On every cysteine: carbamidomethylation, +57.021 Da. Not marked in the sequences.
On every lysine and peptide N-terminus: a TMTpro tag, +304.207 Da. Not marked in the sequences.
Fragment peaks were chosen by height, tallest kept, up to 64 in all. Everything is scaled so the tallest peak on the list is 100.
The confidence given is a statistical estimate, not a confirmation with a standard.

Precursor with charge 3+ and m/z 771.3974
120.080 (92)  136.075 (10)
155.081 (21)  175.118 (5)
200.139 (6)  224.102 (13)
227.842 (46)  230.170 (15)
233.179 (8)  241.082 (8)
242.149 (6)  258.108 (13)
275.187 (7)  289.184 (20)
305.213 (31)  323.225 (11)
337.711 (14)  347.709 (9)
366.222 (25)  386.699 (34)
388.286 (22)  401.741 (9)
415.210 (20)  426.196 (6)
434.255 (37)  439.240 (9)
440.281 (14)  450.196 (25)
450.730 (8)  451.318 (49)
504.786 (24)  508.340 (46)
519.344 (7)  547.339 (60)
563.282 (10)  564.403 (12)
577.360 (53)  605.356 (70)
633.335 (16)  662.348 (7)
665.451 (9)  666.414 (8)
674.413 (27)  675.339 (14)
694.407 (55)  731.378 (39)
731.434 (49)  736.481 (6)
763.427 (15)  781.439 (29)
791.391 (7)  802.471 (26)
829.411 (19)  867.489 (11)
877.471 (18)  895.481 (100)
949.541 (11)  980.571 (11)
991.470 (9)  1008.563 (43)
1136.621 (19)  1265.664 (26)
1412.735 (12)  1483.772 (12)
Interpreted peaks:
| m/z | ion |
|---|---|
| 451.318 | y1 |
| 508.340 | y2 |
| 675.339 | y3 |
| 386.699 | y4^2 |
| 829.411 | y5 |
| 415.210 | y5^2 |
| 450.730 | y6^2 |
| 434.255 | b1 |
| 547.339 | b2 |
| 694.407 | b3 |
| 781.439 | b4 |
| 895.481 | b5 |
| 1008.563 | b6 |
| 1136.621 | b7 |
| 1265.664 | b8 |
| 1412.735 | b9 |
| 1483.772 | b10 |
| 577.360 | y3-H3PO4 |
| 289.184 | y3-H3PO4^2 |
| 674.413 | y4-H3PO4 |
| 337.711 | y4-H3PO4^2 |
| 731.434 | y5-H3PO4 |
| 366.222 | y5-H3PO4^2 |
| 802.471 | y6-H3PO4 |
| 401.741 | y6-H3PO4^2 |
| 949.541 | y7-H3PO4 |
| 763.427 | b4-H2O |
| 877.471 | b5-H2O |
| 519.344 | a2 |
| 666.414 | a3 |
| 867.489 | a5 |
| 980.571 | a6 |
| 155.081 | internal GP |
| 242.149 | internal LQ |
| 258.108 | internal QE |
| 120.080 | imm F |
| 305.213 | cleaved tag |
Best hit: ELFSNLQEFAGPS(ph)GK (confidence 99%)
Modifications: phosphorylation on S13 | Elemental formula: C89[13C]14H161N20[15N]4O33P | Theoretical neutral mass: 2311.1747 Da | Mass error: -1.9 ppm | Intensity explained: 71% | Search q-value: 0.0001 | From protein: Thiol S-methyltransferase TMT1A (TMT1A, Q9H8H3) | Position in protein: 57-71 | Stretches of unproven order: none

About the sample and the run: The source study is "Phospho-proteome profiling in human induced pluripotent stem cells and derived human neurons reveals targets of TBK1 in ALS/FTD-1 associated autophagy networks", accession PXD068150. Species: Homo sapiens. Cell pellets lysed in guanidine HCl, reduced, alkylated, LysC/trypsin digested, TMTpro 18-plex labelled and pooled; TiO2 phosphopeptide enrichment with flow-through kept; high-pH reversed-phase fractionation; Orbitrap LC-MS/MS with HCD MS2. Sample conditions: method: TMTpro 18-plex, Orbitrap HCD MS2. Enzyme used for proteolysis: trypsin. Fragmentation mode: HCD.